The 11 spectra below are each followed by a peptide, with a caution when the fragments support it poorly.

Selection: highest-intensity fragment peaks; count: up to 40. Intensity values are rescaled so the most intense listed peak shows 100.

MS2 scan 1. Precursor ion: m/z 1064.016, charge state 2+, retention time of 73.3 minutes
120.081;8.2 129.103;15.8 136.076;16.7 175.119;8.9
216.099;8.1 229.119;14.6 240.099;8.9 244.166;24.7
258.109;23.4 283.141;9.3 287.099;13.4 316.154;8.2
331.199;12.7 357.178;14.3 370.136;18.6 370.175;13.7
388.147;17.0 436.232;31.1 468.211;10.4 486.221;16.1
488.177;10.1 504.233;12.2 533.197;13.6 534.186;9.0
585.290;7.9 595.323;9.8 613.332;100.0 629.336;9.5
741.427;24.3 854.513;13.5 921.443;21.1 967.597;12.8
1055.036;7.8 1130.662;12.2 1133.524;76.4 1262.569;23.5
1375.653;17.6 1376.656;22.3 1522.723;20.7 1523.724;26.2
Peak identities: none made
Interpretation: unassigned

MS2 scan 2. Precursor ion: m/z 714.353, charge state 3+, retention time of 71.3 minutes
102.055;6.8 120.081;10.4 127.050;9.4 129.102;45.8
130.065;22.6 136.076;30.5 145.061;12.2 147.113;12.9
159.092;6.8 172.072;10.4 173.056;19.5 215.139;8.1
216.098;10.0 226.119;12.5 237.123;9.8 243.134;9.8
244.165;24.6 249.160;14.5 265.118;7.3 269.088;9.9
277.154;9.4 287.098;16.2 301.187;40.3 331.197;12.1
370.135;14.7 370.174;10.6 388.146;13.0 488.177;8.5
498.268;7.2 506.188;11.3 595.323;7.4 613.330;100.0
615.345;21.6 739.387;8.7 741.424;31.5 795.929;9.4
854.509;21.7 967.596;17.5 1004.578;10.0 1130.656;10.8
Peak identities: none made
Interpretation: unidentified

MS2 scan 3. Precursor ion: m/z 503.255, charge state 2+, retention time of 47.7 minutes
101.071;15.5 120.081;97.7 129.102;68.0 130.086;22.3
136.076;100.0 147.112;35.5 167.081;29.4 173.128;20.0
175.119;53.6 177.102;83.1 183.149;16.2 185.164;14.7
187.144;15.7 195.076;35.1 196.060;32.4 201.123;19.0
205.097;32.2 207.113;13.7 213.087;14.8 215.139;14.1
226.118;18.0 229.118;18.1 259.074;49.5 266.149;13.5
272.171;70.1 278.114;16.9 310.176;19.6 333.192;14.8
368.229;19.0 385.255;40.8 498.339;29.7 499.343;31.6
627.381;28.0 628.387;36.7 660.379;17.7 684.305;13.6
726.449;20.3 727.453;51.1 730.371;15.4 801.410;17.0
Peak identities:
120.081	imm F
129.102	y1-H2O
130.086	y1-NH3
136.076	imm Y
147.112	y1
177.102	a2
205.097	b2
310.176	y2
730.371	y6
801.410	y7
Interpretation: GFAYGSIYK 70%; else anything else 30%

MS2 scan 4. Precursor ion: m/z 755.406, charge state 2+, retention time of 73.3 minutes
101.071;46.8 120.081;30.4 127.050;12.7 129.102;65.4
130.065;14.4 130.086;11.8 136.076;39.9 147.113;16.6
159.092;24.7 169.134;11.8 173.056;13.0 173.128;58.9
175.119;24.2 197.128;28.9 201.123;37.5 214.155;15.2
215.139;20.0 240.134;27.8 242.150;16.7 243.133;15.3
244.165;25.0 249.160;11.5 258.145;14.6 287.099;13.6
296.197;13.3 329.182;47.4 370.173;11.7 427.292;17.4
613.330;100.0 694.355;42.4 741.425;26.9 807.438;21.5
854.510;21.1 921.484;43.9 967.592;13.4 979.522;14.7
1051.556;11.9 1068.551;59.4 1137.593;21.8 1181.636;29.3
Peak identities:
101.071	imm Q
129.102	y1-H2O
130.086	y1-NH3
147.113	y1
173.128	a2
201.123	b2
329.182	b3
1068.551	y9
1181.636	y10
Interpretation: SLQIINNIHTDNK 50%; else anything else 50%

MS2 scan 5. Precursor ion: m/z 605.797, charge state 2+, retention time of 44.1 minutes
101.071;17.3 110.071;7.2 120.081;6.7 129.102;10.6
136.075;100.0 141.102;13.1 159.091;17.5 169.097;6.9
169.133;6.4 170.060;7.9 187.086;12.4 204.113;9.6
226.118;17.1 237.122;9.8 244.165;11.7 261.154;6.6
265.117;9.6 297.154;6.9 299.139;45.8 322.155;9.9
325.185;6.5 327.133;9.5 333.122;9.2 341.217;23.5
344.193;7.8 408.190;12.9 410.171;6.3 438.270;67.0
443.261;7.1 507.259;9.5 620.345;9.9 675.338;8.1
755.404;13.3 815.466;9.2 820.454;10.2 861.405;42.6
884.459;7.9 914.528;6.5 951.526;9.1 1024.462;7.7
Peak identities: none made
Interpretation: unassigned

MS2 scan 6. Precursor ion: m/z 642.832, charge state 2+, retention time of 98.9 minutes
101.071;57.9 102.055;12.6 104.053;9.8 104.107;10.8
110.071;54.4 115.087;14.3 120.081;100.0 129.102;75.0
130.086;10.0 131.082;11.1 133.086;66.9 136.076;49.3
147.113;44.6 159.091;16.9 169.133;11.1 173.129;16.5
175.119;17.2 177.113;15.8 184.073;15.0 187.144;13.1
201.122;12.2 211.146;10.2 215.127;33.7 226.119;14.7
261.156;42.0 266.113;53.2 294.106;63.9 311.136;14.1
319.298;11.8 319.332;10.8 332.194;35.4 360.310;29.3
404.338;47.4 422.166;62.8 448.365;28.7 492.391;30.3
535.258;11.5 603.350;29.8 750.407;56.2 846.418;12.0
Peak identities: none made
Interpretation: no confident match

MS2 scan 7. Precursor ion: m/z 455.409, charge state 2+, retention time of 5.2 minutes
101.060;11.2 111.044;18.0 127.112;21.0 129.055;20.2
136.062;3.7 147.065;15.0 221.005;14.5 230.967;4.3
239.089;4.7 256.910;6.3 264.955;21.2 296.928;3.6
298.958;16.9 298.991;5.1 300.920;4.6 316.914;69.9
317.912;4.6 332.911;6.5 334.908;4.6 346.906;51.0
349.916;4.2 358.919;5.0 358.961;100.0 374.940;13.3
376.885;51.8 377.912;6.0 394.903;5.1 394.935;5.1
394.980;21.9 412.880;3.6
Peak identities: none made
Interpretation: unassigned

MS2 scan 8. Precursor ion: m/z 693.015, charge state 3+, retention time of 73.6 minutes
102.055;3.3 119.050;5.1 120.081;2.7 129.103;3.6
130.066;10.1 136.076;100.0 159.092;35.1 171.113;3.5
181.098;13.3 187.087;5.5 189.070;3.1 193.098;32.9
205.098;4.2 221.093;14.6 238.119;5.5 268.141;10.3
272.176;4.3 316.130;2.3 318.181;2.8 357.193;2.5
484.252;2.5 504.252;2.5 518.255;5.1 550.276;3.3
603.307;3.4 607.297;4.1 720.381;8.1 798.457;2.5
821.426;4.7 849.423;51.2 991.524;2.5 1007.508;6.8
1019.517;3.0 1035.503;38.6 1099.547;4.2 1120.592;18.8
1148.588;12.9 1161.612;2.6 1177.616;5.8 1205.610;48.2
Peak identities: none made
Interpretation: unidentified

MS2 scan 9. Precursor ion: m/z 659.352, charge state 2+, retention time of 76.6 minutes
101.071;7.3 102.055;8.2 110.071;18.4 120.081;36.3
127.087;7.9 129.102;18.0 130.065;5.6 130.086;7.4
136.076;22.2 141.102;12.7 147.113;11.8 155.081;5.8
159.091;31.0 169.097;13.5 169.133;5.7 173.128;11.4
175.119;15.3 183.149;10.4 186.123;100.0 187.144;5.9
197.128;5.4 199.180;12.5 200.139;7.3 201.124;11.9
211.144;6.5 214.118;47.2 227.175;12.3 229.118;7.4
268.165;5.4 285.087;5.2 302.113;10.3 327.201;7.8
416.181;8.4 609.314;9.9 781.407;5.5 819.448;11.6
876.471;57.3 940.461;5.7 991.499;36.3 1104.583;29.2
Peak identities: none made
Interpretation: unassigned

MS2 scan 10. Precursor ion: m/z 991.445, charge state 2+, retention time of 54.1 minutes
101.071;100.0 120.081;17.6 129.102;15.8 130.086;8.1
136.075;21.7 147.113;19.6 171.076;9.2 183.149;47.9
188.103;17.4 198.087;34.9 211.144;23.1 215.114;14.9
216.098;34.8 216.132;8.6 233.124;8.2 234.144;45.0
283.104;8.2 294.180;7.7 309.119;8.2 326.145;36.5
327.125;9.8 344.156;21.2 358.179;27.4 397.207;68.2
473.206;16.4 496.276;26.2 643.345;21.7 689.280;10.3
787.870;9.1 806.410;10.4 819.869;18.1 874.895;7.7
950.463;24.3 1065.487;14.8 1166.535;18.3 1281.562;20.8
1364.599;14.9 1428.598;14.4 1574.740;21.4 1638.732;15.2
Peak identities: none made
Interpretation: unassigned

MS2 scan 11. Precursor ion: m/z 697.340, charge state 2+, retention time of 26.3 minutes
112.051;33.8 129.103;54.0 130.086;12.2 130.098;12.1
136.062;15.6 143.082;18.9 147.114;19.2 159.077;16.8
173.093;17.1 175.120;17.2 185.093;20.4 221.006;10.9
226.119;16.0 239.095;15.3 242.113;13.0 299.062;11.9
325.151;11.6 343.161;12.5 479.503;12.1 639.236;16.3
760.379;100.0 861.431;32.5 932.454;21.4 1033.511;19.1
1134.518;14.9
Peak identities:
159.077	b2
173.093	internal AT
175.120	y1
242.113	b3-H2O
343.161	b4-H2O
760.379	y6
861.431	y7
932.454	y8
1033.511	y9
Interpretation: SATTTATPTMQQR 98%

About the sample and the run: Sample source (organism): Drosophila melanogaster. Protein digestion was performed with trypsin. Measured on Q Exactive (HCD).